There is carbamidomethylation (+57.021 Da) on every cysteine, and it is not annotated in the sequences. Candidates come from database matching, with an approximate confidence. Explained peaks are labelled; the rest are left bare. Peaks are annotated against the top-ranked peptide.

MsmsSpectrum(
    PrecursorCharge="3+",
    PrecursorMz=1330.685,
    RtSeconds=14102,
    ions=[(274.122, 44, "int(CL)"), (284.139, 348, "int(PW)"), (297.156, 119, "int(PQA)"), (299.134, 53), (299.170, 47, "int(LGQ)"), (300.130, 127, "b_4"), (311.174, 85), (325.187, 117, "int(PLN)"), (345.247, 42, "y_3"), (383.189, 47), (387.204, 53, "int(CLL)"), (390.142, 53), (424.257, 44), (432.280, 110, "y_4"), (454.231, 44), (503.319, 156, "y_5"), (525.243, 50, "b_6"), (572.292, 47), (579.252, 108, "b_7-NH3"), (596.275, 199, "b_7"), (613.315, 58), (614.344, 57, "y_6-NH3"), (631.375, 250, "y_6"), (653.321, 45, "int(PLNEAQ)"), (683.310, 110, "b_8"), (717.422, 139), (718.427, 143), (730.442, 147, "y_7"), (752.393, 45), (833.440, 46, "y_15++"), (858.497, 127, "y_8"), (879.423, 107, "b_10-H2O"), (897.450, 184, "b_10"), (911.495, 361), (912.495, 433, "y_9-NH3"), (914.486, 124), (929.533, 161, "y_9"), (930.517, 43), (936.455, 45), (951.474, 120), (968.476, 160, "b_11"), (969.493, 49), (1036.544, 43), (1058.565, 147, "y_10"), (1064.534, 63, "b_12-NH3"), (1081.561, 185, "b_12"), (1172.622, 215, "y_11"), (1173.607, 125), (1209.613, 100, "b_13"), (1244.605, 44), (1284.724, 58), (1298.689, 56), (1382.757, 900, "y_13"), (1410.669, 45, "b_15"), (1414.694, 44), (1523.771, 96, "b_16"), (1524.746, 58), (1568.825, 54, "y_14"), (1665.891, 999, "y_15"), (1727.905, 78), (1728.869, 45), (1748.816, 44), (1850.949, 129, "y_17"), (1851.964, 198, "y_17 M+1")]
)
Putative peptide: GAGNPQASTLALQSNITQ(+0.98)CLLGQPWPLNEAQVQASVVK
Estimated probability: 40%
Other contenders: GAGNPQASTLALQSNITQCLLGQ(+0.98)PWPLNEAQVQASVVK (35%); GAGNPQASTLALQSNITQCLLGQPWPLNEAQVQASVVK picked at isotope +1 (15%); GAGNPQASTLALQSN(+0.98)ITQCLLGQPWPLNEAQVQASVVK (10%)
Protein: Treacle protein (TCOF1, Q13428)
Position in protein: 1280-1317
Taxon: Homo sapiens

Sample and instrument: Species of origin: Homo sapiens. Conditions of this sample: material: cell line; strain: OVSAHO. For digestion, trypsin was used. The experiment used HCD for fragmentation.